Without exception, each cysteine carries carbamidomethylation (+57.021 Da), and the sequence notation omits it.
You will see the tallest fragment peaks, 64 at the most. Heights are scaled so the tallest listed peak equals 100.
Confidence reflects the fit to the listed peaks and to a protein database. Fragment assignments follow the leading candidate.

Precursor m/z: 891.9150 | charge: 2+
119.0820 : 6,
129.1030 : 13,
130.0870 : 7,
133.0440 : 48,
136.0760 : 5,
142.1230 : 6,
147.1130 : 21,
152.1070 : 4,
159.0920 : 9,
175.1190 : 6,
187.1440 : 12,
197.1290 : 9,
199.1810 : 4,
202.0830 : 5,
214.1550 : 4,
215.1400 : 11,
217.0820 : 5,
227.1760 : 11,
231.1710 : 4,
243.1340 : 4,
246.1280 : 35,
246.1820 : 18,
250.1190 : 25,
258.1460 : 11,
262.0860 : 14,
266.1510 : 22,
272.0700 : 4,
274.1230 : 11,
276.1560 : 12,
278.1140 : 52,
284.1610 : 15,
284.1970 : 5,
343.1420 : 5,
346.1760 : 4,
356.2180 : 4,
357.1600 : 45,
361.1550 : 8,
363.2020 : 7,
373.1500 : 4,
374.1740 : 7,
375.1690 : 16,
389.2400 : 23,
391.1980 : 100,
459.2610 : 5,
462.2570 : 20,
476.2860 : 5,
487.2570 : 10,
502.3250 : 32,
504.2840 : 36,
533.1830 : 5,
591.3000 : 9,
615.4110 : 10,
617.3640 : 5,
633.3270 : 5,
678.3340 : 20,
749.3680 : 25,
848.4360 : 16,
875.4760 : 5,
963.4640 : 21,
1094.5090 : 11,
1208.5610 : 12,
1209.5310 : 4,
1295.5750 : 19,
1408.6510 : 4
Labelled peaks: y1 = 147.1130; y2 = 246.1820; y4 = 462.2570; y5 = 591.3000; y6 = 678.3340; y7 = 749.3680; y8 = 848.4360; y9 = 963.4640; y10 = 1094.5090; y11 = 1208.5610; y12 = 1295.5750; y13 = 1408.6510; b2 = 215.1400; b3 = 375.1690; y1-H2O = 129.1030; y1-NH3 = 130.0870; b2-H2O = 197.1290; b3-H2O = 357.1600; a2 = 187.1440; internal VAS = 258.1460; internal CLS-H2O = 343.1420; internal CLS = 361.1550; immonium C(cam) = 133.0440
Best candidate: LTCLSNMDVASESEVK
Estimated confidence: very high
Close rivals: nothing close
Elemental formula: C72H123N19O29S2
Explained intensity: 41%
Backbone bonds with an ion: 13 of 15
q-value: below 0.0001
From protein: Aminopeptidase (NCU09228, Q7S394)
Species: Neurospora crassa
Residues the ladder does not order: L1-T2, S13-E14

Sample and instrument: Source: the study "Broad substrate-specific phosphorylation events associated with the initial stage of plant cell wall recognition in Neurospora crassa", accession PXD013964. Taxonomy: Neurospora crassa. Sample details: strain: FGSC 2489; genotype: wild type; medium: Vogel's salts, pre-grown on 2% sucrose; treatment: cellobiose; dose: 0.5%; time: 2 minute. Protease: trypsin. The peptides were measured on Q Exactive.